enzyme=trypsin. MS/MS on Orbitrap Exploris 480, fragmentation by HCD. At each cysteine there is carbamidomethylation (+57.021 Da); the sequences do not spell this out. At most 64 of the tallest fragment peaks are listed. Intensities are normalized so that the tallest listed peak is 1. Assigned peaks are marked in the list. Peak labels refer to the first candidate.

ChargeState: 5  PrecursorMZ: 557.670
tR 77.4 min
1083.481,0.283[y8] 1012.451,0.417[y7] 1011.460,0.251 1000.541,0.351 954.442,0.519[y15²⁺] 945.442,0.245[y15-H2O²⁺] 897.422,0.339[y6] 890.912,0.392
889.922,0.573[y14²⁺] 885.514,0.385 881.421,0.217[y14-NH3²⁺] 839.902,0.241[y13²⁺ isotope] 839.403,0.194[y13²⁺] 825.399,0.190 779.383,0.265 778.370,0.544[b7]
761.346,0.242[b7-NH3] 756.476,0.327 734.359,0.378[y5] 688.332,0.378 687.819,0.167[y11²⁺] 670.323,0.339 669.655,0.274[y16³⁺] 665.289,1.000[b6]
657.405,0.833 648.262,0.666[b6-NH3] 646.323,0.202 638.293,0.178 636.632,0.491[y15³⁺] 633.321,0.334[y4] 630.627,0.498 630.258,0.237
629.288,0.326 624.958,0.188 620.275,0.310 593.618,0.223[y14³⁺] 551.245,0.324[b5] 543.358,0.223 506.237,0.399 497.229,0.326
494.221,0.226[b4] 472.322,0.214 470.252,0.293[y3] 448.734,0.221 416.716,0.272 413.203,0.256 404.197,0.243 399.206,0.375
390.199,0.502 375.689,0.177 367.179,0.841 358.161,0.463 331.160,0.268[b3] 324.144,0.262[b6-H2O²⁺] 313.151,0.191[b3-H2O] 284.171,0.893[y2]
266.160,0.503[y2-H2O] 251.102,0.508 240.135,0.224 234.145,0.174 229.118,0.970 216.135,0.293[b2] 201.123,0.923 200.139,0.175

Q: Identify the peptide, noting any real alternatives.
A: SKDYGNIVETFRPGHADYTYWHK [99%]
Looks chimeric with: LDEVNALLAR (2+, m/z 557.32): b2 229.118, b3 358.161, y4 472.322, y5 543.358, y6 657.405, y7 756.476, y8 885.514, y9 1000.541